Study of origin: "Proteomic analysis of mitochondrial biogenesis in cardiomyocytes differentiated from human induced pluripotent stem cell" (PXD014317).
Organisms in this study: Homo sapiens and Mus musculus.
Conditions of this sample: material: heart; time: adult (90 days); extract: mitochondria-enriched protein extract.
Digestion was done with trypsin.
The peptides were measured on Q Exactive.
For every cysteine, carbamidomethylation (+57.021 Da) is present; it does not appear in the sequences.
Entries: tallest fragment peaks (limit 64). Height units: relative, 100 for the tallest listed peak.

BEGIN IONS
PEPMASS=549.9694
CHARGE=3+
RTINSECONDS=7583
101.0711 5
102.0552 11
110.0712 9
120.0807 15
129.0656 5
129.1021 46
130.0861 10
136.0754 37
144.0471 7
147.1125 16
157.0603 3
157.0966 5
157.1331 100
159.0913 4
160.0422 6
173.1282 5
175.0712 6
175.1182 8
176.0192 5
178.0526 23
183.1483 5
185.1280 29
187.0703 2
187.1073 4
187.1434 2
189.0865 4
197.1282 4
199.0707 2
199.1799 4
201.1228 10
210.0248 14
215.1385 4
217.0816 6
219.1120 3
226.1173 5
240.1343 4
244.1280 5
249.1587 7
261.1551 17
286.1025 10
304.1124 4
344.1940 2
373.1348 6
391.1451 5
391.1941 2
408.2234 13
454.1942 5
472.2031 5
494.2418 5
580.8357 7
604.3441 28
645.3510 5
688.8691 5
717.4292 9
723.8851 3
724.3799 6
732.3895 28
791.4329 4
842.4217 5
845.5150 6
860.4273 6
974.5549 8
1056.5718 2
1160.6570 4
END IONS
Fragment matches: 102.0552 (E immonium) | 120.0807 (F immonium) | 129.1021 (y1-H2O+) | 130.0861 (y1-NH3+) | 147.1125 (y1+) | 157.0603 (internal-SS-H2O) | 157.1331 (a2+) | 173.1282 (internal-LS-CO) | 175.0712 (internal-SS) | 185.1280 (b2+) | 187.1073 (internal-SV) | 189.0865 (internal-SE-CO) | 197.1282 (internal-PV) | 199.0707 (internal-SE-H2O) | 201.1228 (internal-LS) | 217.0816 (internal-SE) | 244.1280 (y2-NH3+) | 261.1551 (y2+) | 286.1025 (internal-SSE-H2O) | 304.1124 (internal-SSE) | 344.1940 (internal-PVF) | 391.1451 (internal-SSES) | 391.1941 (y3-NH3+) | 408.2234 (y3+) | 580.8357 (y10++) | 604.3441 (y5+) | 645.3510 (y11++) | 688.8691 (y12++) | 717.4292 (y6+) | 732.3895 (y13++) | 845.5150 (y7+) | 1160.6570 (y10+)
Likeliest peptide: ALSSESVEKLPVFNK (99%)
Modified residues: none; Precursor error: -0.9 ppm; Backbone bonds with an ion: 10 of 14; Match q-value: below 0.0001; From protein: [Pyruvate dehydrogenase (acetyl-transferring)] kinase isozyme 4, mitochondrial (Pdk4, O70571); Residues: 366-380; Protein's organism: Mus musculus; Measured neutral mass: 1646.886 Da